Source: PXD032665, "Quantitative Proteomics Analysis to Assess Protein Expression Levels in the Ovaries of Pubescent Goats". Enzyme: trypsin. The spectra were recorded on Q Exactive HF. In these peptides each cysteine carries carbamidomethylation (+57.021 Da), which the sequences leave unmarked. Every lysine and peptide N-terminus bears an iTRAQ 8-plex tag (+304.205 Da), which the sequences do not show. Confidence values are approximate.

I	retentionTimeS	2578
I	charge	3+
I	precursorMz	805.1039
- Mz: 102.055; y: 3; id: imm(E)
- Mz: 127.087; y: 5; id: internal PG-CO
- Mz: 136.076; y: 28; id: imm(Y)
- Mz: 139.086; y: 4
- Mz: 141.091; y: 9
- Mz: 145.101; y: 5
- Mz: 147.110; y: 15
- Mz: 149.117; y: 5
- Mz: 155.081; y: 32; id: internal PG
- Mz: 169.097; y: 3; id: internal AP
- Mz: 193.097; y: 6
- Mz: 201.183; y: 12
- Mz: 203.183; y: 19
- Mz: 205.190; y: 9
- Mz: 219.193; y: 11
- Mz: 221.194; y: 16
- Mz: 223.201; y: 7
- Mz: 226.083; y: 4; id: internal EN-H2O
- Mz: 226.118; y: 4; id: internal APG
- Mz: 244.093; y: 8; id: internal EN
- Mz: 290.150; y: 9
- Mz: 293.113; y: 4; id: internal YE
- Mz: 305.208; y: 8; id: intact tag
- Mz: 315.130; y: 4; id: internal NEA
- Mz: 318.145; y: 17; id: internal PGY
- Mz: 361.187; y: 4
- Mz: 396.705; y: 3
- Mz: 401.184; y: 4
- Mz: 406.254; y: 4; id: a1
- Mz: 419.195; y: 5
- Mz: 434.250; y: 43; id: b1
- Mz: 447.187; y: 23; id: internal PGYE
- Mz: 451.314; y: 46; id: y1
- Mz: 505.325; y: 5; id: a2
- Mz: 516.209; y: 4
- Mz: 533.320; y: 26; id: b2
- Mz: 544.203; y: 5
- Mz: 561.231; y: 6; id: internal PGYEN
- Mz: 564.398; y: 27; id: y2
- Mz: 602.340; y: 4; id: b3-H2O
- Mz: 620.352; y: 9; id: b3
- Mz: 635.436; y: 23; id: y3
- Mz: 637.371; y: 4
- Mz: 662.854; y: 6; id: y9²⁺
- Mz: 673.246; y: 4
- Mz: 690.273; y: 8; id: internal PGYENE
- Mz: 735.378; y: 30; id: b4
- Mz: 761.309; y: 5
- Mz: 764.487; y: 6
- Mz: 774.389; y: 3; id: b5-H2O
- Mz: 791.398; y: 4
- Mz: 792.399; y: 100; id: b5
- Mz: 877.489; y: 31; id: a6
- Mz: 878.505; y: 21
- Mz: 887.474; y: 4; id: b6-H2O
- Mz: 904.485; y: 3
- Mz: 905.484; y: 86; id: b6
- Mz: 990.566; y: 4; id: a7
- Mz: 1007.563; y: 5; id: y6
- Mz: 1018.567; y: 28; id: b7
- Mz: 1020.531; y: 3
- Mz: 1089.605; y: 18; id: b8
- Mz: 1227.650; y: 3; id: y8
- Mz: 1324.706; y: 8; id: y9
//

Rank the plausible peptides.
{"EVSDGIIAPGYENEALK": "99%"}

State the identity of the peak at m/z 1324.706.
The peak at m/z 1324.706 comes from y9, that is, the last 9 residues (PGYENEALK), charge 1+.

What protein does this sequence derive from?
Bifunctional purine biosynthesis protein ATIC (ATIC, A0A452F6I8), residues 336 to 352.

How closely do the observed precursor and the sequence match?
Calculated m/z 805.1072 implies an error of -4.1 ppm.

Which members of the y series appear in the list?
y1, y2, y3, y6, y8 and y9.